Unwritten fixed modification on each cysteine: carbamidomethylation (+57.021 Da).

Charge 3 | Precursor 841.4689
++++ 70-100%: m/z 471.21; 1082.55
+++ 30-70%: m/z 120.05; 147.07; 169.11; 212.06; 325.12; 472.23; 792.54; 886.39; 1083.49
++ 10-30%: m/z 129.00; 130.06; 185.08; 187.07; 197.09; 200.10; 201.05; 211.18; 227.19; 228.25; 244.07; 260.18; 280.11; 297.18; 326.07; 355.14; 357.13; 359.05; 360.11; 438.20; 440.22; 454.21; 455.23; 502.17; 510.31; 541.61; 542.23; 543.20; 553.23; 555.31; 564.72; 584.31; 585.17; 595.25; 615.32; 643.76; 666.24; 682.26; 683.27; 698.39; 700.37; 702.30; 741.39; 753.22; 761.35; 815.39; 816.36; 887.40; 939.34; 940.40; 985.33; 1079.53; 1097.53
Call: DKDPLLASVPSIGM[Oxidation]PVALATQALAK, very strong
Calculated monoisotopic mass: 2521.3826 Da
Intensity explained: 35%
Bonds covered: 13 of 24
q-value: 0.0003
Source protein: Precursor RNA processing 3, isoform A (Prp3, Q9VW52)
Protein's organism: Drosophila melanogaster
Observed mass: 2521.385 Da
Peaks accounted for: 129.00 [y1-H2O+], 147.07 [y1+], 201.05 [y2-NH3+], 244.07 [b2+], 359.05 [b3+], 615.32 [y12++], 643.76 [y13++], 682.26 [b6+], 700.37 [y14++], 702.30 [y7+], 753.22 [b7+], 792.54 [y16++], 815.39 [y8+], 816.36 [y8+ isotope], 886.39 [y9+], 887.40 [y9+ isotope], 939.34 [b9+], 940.40 [b9+ isotope], 1082.55 [y11+], 1083.49 [y11+ isotope]

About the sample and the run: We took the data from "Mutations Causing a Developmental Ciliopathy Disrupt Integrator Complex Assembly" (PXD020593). Species listed for the study: Drosophila melanogaster and Homo sapiens. Recorded for this sample: strain: S2. Protein digestion was performed with trypsin. Data acquired on Orbitrap Fusion. Fragments were measured at unit resolution, so match them within 0.5 m/z.